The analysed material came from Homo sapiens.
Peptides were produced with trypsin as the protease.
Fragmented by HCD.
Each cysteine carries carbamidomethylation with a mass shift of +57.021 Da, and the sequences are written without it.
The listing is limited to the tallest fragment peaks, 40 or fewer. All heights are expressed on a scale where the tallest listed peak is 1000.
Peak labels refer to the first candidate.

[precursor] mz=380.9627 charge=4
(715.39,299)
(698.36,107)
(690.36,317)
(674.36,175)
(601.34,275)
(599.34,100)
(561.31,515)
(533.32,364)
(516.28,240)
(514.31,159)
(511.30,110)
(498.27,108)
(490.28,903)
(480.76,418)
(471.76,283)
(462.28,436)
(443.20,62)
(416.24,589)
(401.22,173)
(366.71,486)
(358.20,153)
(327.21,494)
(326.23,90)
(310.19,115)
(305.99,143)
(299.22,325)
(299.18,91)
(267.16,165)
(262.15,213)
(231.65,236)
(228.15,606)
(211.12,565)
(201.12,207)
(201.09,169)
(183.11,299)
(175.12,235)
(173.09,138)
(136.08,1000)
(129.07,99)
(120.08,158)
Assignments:
| m/z | ion |
|---|---|
| 136.08 | imm. Y |
| 173.09 | AE-CO internal |
| 175.12 | y1 |
| 183.11 | SL-H2O internal |
| 201.09 | AE internal |
| 201.12 | SL internal |
| 211.12 | b2-NH3 |
| 228.15 | b2 |
| 262.15 | y2 |
| 299.22 | a3 |
| 310.19 | b3-NH3 |
| 327.21 | b3 |
| 358.20 | y6-NH3++ |
| 366.71 | y6++ |
| 401.22 | y3-NH3 |
| 416.24 | y7++ |
| 462.28 | a4 |
| 471.76 | y8-H2O++ |
| 480.76 | y8++ |
| 490.28 | b4 |
| 514.31 | y4-NH3 |
| 516.28 | y9++ |
| 533.32 | a5 |
| 561.31 | b5 |
| 601.34 | y5-NH3 |
| 690.36 | b6 |
| 715.39 | y6-NH3 |
Call: ARVYAEVNSLRSR
Est. probability: 99%
Monoisotopic mass: 1519.8219 Da | Intensity explained: 86% | Protein: Casein kinase II subunit alpha' (CSNK2A2, P19784) | Position in protein: 10-22 | Precursor neutral mass: 1519.822 Da